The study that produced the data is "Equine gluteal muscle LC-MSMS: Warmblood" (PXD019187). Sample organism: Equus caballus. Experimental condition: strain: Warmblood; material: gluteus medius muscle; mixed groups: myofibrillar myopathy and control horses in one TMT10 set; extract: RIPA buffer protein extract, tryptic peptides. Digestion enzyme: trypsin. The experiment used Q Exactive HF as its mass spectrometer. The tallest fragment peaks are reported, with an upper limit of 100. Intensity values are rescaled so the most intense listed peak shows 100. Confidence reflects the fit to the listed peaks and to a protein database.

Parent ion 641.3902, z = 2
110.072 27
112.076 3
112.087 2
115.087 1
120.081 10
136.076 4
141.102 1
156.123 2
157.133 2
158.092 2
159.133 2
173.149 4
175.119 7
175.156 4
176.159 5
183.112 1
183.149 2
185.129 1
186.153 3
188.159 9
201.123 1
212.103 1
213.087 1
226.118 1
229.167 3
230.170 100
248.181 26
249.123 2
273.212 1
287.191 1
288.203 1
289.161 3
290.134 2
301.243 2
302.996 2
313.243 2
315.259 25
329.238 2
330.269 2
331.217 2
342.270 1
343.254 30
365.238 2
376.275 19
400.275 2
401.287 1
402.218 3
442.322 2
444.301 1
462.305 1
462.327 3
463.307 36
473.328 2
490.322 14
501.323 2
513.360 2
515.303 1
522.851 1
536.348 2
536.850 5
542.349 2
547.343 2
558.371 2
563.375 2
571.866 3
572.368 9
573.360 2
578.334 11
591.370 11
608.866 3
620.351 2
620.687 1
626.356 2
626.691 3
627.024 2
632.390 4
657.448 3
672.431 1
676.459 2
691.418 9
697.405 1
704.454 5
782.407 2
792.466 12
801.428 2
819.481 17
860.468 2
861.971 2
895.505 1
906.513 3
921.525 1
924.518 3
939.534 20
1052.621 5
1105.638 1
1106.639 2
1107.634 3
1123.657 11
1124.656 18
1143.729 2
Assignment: [TMT6plex]-IFTLDSK[TMT6plex]
Confidence in the match: 0.99
PTMs: a TMT 6/10/11-plex tag on the N-terminus and a TMT 6/10/11-plex tag on K7
Calculated monoisotopic mass: 1280.7746 Da
Precursor error: -6.8 ppm
Share of listed intensity explained: 57%
Taxon: Equus caballus
Neutral mass: 1280.766 Da
Fragment matches:
- 120.081: immonium F
- 230.170: intact tag
- 315.259: a(1)
- 343.254: b(1)
- 376.275: y(1)
- 462.327: a(2)
- 463.307: y(2)
- 490.322: b(2)
- 563.375: a(3)
- 573.360: b(3)-H2O
- 578.334: y(3)
- 591.370: b(3)
- 632.390: precursor-H2O^2
- 676.459: a(4)
- 691.418: y(4)
- 704.454: b(4)
- 792.466: y(5)
- 819.481: b(5)
- 906.513: b(6)
- 921.525: y(6)-H2O
- 939.534: y(6)